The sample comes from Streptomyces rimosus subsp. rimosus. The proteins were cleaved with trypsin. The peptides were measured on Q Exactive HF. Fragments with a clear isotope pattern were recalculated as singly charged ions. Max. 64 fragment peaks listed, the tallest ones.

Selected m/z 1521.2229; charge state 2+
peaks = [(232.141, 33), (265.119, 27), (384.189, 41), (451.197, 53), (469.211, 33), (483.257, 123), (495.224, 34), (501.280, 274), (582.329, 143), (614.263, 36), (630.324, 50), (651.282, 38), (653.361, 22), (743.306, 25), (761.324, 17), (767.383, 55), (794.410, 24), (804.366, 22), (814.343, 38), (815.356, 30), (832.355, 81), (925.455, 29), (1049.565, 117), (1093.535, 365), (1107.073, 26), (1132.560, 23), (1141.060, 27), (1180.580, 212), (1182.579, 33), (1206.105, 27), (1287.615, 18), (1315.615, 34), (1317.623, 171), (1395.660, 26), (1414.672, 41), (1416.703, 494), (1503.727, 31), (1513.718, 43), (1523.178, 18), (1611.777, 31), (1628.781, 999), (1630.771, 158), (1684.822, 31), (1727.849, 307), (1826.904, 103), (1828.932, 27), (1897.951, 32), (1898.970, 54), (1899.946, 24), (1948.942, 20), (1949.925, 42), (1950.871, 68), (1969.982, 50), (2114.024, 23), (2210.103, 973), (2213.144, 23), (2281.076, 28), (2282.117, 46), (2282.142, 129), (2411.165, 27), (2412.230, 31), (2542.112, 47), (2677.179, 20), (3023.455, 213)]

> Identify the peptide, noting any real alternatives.
GFYTYEAPGSAAVVPDVHSPAGTHEPTAGR [confident, 99%]

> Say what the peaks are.
* 1628.781 = y(16)
* 2210.103 = y(23)
* 1416.703 = y(14)
* 1093.535 = y(11)
* 1727.849 = y(17)
* 501.280 = y(5)
* 1180.580 = y(12)
* 1317.623 = y(13)
* 483.257 = int(PGSAAV)
* 1826.904 = y(18)
* 832.355 = b(7)
* 767.383 = y(7)
* 1898.970 = y(19) isotope
* 451.197 = b(4)-H2O
* 630.324 = y(6)
* 1513.718 = y(15)-H2O
* 384.189 = int(PGSAA)
* 814.343 = b(7)-H2O
* 614.263 = b(5)-H2O
* 232.141 = y(2)
* 469.211 = b(4)
* 1897.951 = y(19)
* 1611.777 = y(16)-NH3
* 925.455 = y(9)
* 1141.060 = y(24)++
* 265.119 = int(YT)
* 1395.660 = b(14)-H2O
* 743.306 = b(6)-H2O
* 1132.560 = y(24)-NH3++
* 1948.942 = b(19)
* 761.324 = b(6)

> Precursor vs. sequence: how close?
The mass error is -0.1 ppm, as the calculated m/z is 1521.2230.

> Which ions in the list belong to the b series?
b4, b6, b7 and b19.